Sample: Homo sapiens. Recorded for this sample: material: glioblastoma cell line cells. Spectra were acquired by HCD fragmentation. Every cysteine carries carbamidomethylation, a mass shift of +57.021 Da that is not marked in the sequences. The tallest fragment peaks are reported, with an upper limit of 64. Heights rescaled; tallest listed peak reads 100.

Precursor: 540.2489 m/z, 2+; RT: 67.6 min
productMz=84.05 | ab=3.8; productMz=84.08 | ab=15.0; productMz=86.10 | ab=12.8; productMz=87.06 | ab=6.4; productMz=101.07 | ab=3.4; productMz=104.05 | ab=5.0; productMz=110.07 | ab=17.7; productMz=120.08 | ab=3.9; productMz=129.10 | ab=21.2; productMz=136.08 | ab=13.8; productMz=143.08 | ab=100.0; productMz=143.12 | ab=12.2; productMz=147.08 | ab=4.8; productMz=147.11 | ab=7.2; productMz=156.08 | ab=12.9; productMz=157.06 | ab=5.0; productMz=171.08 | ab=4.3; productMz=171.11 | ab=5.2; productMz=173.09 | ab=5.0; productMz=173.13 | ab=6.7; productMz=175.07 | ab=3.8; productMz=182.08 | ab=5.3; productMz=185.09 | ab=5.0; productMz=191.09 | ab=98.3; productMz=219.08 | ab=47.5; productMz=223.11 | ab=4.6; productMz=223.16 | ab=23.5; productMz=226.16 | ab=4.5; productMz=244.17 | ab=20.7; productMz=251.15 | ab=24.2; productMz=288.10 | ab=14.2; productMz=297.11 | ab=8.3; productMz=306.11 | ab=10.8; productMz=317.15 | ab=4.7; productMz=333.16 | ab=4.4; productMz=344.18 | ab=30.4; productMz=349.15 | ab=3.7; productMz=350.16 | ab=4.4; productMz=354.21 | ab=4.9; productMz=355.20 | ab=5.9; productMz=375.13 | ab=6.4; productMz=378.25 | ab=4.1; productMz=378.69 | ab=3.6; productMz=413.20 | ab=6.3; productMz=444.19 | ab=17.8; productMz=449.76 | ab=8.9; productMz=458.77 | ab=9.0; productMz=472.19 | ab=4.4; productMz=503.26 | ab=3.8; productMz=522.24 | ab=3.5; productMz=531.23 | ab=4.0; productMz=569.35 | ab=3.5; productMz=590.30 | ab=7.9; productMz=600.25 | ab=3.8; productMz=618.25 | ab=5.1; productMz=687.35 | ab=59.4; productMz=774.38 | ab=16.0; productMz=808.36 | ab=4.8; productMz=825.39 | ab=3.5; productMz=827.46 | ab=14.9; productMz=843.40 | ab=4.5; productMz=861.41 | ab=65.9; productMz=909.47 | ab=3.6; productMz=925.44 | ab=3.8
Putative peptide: SMSSPSMQPK (0.99)
Modifications: none
Theoretical neutral mass: 1078.4787 Da
Error: +4.2 ppm
Share of listed intensity explained: 58%
Backbone bonds with an ion: 7 of 9
Measured neutral mass: 1078.483 Da
Stretches of unproven order: S1-M2, M7-Q8
Identified fragments:
84.05  imm Q-NH3
84.08  imm K-NH3
101.07  imm Q
104.05  imm M
129.10  y_1-H2O
147.08  internal-SS-CO
147.11  y_1
157.06  internal-SS-H2O
175.07  internal-SS
185.09  internal-SP
191.09  a_2
219.08  b_2
226.16  y_2-H2O
244.17  y_2
288.10  b_3-H2O
306.11  b_3
344.18  y_6++
354.21  y_3-H2O
355.20  y_3-NH3
375.13  b_4-H2O
378.69  y_7-H2O++
444.19  internal-PSMQ
472.19  b_5-H2O
503.26  y_4
590.30  y_5
687.35  y_6
774.38  y_7
843.40  y_8-H2O
861.41  y_8